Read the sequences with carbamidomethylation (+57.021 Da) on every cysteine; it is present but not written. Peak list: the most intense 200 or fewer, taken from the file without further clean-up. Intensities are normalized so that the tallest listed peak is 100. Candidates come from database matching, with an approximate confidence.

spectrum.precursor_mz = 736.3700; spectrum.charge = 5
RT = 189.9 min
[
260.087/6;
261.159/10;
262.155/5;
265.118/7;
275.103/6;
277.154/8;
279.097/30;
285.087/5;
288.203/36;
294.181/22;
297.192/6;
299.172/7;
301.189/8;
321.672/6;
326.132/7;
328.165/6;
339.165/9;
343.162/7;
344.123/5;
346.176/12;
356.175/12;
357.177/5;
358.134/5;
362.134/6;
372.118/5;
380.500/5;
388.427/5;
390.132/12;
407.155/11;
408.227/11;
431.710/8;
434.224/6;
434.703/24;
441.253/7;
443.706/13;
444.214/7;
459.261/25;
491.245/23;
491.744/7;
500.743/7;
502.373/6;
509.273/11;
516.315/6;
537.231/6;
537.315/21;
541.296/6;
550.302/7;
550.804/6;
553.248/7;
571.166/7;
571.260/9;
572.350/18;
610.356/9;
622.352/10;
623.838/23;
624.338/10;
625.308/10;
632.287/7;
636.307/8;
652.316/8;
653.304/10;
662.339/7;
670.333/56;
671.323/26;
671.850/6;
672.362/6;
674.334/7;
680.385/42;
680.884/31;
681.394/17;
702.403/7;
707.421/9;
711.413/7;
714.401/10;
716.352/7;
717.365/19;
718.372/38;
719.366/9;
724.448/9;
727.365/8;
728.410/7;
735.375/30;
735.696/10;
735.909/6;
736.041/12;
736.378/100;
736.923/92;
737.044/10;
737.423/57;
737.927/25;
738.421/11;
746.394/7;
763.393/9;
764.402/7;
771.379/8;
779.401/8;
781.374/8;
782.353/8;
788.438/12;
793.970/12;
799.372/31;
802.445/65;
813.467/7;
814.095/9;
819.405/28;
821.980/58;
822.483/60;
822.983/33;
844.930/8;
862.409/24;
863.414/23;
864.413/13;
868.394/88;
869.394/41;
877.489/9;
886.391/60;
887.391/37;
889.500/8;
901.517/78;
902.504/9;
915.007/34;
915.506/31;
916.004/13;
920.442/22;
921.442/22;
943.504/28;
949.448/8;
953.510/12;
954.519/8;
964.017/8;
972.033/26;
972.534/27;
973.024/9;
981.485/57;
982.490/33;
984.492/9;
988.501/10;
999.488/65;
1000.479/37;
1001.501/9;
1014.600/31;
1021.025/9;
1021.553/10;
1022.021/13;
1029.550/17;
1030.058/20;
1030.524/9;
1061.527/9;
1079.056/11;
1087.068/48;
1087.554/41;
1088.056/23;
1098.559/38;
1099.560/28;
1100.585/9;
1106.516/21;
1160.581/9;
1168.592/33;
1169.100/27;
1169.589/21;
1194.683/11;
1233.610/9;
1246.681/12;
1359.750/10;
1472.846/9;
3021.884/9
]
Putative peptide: FAHTNVESLVNEYDDNGEGIILFRPSHLTNKF isolated at M+1 (0.90)
Modified residues: none
Elemental formula: C165H246N44O52
Theoretical neutral mass: 3675.7958 Da
Intensity explained: 49%
Backbone bonds with an ion: 22 of 31
From protein: Protein disulfide-isomerase A3 (PDIA3, P30101)
Protein positions: 184-215
Measured neutral mass: 3676.814 Da (M+1 peak)
Stretches of unproven order: F1-H3, T4-N5, N11-E12, G17-E18, G19-I20, P25-H27, K31-F32
Interpreted peaks:
mz,ion
868.394,b8-H2O
999.488,b9
822.483,y14++ 13C
886.391,b8
821.980,y14++
981.485,b9-H2O
670.333,b6
1087.068,y19++
680.385,y11++
869.394,b8-H2O 13C
1098.559,b10
887.391,b8 13C
915.007,y16++
1168.592,y20++
822.983,y14++ 13C2
982.490,b9-H2O 13C
915.506,y16++ 13C
799.372,b7
680.884,y11++ 13C
279.097,internal YD
943.504,y8
1099.560,b10 13C
972.534,y17++ 13C
1169.100,y20++ 13C
972.033,y17++
671.323,b12++
434.703,b8-H2O++
491.245,b9-H2O++
623.838,y10++
294.181,y2
1030.058,y18++ 13C
1029.550,y18++
443.706,b8++
916.004,y16++ 13C2
1246.681,y10
356.175,b3
509.273,y4
408.227,y3
407.155,internal NEY
622.352,y5
653.304,b6-NH3
1359.750,y11
624.338,y10++ 13C
261.159,internal LF
571.260,b5
1472.846,y12
1021.025,y18-NH3++
877.489,y15-H2O++
779.401,y20+++
652.316,b6-H2O
771.379,a7
781.374,b7-H2O
277.154,y2-NH3
782.353,b7-NH3
491.744,b9-H2O++ 13C
550.302,y9++
728.410,y12-NH3++
813.467,y14-NH3++
553.248,b5-H2O
343.162,internal NVE
550.804,y9++ 13C
541.296,y9-H2O++
358.134,internal NGEG
357.177,internal GEGI

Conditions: The sample derives from Homo sapiens. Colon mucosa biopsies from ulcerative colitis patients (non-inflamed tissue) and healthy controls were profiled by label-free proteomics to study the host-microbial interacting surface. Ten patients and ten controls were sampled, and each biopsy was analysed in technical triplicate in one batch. Conditions of this sample: material: colon mucosa biopsy (sigmoid); clinical group: ulcerative colitis (non-inflamed tissue); method: nanoLC C18, Q Exactive Plus, positive DDA, label-free. Fragmentation | HCD.